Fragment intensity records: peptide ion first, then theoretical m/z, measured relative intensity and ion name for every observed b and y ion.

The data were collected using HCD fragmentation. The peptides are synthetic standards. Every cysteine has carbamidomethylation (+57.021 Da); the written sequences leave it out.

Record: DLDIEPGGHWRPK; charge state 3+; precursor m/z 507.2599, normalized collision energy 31
(229.12,30) [b2+]
(244.17,5) [y2+]
(344.15,9) [b3+]
(362.21,3) [y5++]
(390.72,3) [y6++]
(400.27,4) [y3+]
(419.23,5) [y7++]
(467.75,100) [y8++]
(532.28,8) [y9++]
(586.35,7) [y4+]
(588.82,8) [y10++]
(646.33,26) [y11++]
(723.40,1) [y5+]
(780.43,1) [y6+]
(837.45,4) [y7+]
(934.50,20) [y8+]
(1063.54,1) [y9+]

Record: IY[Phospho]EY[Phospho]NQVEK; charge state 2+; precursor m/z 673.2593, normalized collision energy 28
(147.11,27) [y1+]
(276.16,27) [y2+]
(357.12,69) [b2+]
(486.16,14) [b3+]
(616.72,22) [y8++]
(617.33,10) [y5+]
(860.35,28) [y6+]
(989.40,100) [y7+]
(1232.43,86) [y8+]

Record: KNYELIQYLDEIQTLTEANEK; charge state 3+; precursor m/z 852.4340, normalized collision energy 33
(136.07,100) [imm. Y]
(147.11,22) [y1+]
(276.16,3) [y2+]
(390.20,25) [y3+]
(406.21,6) [b3+]
(445.24,5) [b7++]
(461.24,39) [y4+]
(535.25,7) [b4+]
(590.28,25) [y5+]
(648.34,41) [b5+]
(691.33,66) [y6+]
(705.35,5) [b11++]
(761.42,53) [b6+]
(804.41,41) [y7+]
(889.48,49) [b7+]
(905.46,79) [y8+]
(1033.52,52) [y9+]
(1052.54,37) [b8+]
(1146.60,12) [y10+]
(1280.65,15) [b10+]
(1390.67,7) [y12+]
(1409.69,23) [b11+]

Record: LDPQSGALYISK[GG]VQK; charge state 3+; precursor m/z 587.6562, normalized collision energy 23
(147.11,3) [y1+]
(229.12,25) [b2+]
(275.17,1) [y2+]
(352.21,2) [y5++]
(374.24,2) [y3+]
(408.75,5) [y6++]
(490.28,3) [y7++]
(546.82,1) [y8++]
(610.85,1) [y10++]
(616.38,3) [y4+]
(654.37,4) [y11++]
(669.32,2) [b7+]
(694.36,1) [b12++]
(703.41,16) [y5+]
(766.93,100) [y13++]
(782.40,3) [b8+]
(816.49,5) [y6+]
(824.44,12) [y14++]
(945.47,3) [b9+]
(979.56,3) [y7+]
(1307.73,1) [y11+]

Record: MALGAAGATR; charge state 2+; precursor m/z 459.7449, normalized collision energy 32
(175.12,8) [y1+]
(203.08,61) [b2+]
(276.17,2) [y2+]
(316.17,8) [b3+]
(347.20,2) [y3+]
(358.71,2) [y8++]
(373.19,2) [b4+]
(404.23,24) [y4+]
(475.26,32) [y5+]
(546.30,22) [y6+]
(603.32,100) [y7+]
(716.40,47) [y8+]
(787.44,19) [y9+]

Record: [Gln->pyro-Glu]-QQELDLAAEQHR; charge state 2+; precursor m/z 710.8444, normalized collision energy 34
(175.12,23) [y1+]
(240.10,74) [b2+]
(312.18,13) [y2+]
(356.18,4) [y6++]
(369.14,91) [b3+]
(412.72,6) [y7++]
(440.24,24) [y3+]
(470.24,4) [y8++]
(482.22,20) [b4+]
(526.78,3) [y9++]
(569.28,24) [y4+]
(591.30,2) [y10++]
(597.25,35) [b5+]
(640.32,68) [y5+]
(710.34,4) [b6+]
(711.35,100) [y6+]
(781.37,3) [b7+]
(824.44,48) [y7+]
(939.46,58) [y8+]
(1052.55,12) [y9+]
(1181.59,3) [y10+]

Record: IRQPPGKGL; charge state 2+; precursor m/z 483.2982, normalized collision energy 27
(132.10,5) [y1+]
(189.12,21) [y2+]
(248.16,10) [b4++]
(270.19,22) [b2+]
(296.68,4) [b5++]
(317.22,13) [y3+]
(325.19,2) [b6++]
(374.24,5) [y4+]
(389.24,51) [b7++]
(398.25,56) [b3+]
(417.75,63) [b8++]
(426.76,47) [y8++]
(471.29,12) [y5+]
(495.30,17) [b4+]
(568.35,27) [y6+]
(592.36,3) [b5+]
(649.38,100) [b6+]
(696.40,3) [y7+]
(777.47,37) [b7+]
(834.49,3) [b8+]
(852.51,7) [y8+]

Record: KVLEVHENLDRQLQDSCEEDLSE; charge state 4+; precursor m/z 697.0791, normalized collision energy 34
(148.06,78) [y1+]
(228.17,4) [b2+]
(235.09,100) [y2+]
(341.25,2) [b3+]
(348.18,3) [y3+]
(353.72,5) [b6++]
(418.24,6) [b7++]
(470.30,4) [b4+]
(475.26,4) [b8++]
(531.80,3) [b9++]
(568.31,7) [b14+++]
(569.37,8) [b5+]
(589.31,4) [b10++]
(606.65,16) [b15+++]
(635.67,14) [b16+++]
(667.36,5) [b11++]
(706.42,5) [b6+]
(731.39,9) [b12++]
(732.02,4) [b18+++]
(787.94,14) [b13++]
(813.38,4) [b20+++]
(851.97,21) [b14++]
(909.48,21) [b15++]
(952.99,16) [b16++]
(1033.01,9) [b17++]
(1097.53,9) [b18++]
(1219.57,15) [b20++]

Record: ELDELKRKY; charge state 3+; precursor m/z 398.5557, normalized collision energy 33
(182.08,12) [y1+]
(297.69,5) [y4++]
(310.18,4) [y2+]
(354.23,30) [y5++]
(358.16,3) [b3+]
(418.75,19) [y6++]
(442.75,1) [b7++]
(466.28,14) [y3+]
(476.27,100) [y7++]
(506.79,6) [b8++]
(532.81,11) [y8++]
(594.37,34) [y4+]
(707.46,25) [y5+]
(836.50,3) [y6+]
(951.53,2) [y7+]